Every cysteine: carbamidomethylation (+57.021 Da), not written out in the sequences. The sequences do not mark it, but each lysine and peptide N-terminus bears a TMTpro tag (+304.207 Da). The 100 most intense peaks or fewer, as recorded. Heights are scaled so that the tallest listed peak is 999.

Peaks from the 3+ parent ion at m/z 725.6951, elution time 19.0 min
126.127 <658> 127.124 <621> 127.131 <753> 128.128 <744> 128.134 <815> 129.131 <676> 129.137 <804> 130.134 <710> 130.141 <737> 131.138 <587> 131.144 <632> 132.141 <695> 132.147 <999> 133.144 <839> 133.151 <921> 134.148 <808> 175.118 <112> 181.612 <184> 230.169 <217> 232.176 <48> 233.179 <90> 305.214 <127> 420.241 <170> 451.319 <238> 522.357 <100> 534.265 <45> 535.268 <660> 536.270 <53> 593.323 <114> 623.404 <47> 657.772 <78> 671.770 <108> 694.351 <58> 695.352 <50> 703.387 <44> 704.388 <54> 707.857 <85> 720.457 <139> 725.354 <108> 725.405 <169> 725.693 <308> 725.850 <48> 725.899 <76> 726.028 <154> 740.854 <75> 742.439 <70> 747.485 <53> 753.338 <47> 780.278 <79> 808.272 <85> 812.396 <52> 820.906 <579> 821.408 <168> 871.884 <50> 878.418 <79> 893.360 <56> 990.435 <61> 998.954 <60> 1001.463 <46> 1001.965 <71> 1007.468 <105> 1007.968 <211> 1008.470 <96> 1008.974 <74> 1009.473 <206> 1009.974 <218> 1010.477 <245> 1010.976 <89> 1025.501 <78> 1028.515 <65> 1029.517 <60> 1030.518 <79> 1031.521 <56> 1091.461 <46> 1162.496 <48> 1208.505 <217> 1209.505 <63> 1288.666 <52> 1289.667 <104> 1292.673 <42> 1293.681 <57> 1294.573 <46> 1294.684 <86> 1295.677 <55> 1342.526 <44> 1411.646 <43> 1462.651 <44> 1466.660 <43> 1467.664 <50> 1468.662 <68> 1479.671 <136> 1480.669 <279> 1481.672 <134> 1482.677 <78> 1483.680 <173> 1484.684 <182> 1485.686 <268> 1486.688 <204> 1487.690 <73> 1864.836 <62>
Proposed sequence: DDPENDNSELPTAK with a sodium ion in place of a proton (+21.982 Da) (unlocalised) - good, 90%
From protein: Ubiquitin carboxyl-terminal hydrolase 7 (USP7, Q93009) | Residues: 771-784 | Observed mass: 2174.063 Da
Matched peaks: 451.319 y1, 522.357 y2, 623.404 y3, 720.457 y4, 593.323 y8²⁺, 707.857 y10²⁺, 820.906 y12²⁺, 878.418 y13²⁺, 420.241 b1, 535.268 b2, 990.435 b6, 1342.526 b9, 812.396 y12-NH3²⁺, 725.693 p³⁺, 305.214 intact tag, 126.127 reporter ion, 127.124 reporter ion, 127.131 reporter ion, 128.128 reporter ion, 128.134 reporter ion, 129.131 reporter ion, 129.137 reporter ion, 130.134 reporter ion, 130.141 reporter ion, 131.138 reporter ion, 131.144 reporter ion, 132.141 reporter ion, 132.147 reporter ion, 133.144 reporter ion, 133.151 reporter ion, 134.148 reporter ion, 536.270 b2 13C, 726.028 p³⁺ 13C, 821.408 y12²⁺ 13C

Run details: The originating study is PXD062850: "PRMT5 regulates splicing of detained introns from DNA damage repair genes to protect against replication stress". Organism(s): Homo sapiens. Sample details: material: Merkel cell carcinoma cells. Protein digestion was performed with trypsin. Instrument: Orbitrap Eclipse, HCD.